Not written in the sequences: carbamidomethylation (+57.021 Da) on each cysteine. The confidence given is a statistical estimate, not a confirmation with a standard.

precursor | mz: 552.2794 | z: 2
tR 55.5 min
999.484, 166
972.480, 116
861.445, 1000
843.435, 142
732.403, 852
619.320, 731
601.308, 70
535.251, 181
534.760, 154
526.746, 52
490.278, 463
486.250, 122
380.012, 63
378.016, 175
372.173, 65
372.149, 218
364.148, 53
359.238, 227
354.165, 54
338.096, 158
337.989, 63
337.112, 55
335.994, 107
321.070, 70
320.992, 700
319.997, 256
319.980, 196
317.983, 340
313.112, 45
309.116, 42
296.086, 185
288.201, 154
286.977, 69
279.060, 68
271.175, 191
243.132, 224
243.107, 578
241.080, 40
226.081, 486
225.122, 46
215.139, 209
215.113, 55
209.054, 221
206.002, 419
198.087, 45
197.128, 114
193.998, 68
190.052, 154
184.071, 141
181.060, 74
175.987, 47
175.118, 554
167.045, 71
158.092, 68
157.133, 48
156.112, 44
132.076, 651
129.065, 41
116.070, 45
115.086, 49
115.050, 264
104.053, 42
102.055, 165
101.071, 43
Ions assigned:
175.12	y1
288.20	y2
359.24	y3
490.28	y4
619.32	y5
732.40	y6
861.45	y7
243.11	b2
372.15	b3
158.09	y1-NH3
271.18	y2-NH3
601.31	y5-H2O
843.44	y7-H2O
972.48	y8-NH3
486.25	y8-H2O(2+)
226.08	b2-NH3
215.11	a2
215.14	internal EL-CO
225.12	internal EL-H2O
243.13	internal EL
354.17	internal ELE-H2O
372.17	internal ELE
101.07	imm Q
102.06	imm E
104.05	imm M
Putative peptide: NQELEMALR
Match confidence: confident, 99%
PTMs: none
Precursor error: +0.1 ppm
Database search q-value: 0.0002
Source protein: BMA-MYO-3 (Bma-myo-3, A0A1P6BIP7)
Protein positions: 968-976
Neutral mass: 1102.544 Da
Order not fixed by the main ion series: N1-Q2

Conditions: organism=Brugia malayi. Sample details: material: whole worms; time: adult female; treatment: PNGase F deglycosylation in 18O water; extract: total tryptic peptides (no enrichment). Cleavage enzyme: trypsin. Mass spectrometer Q Exactive, fragmentation HCD.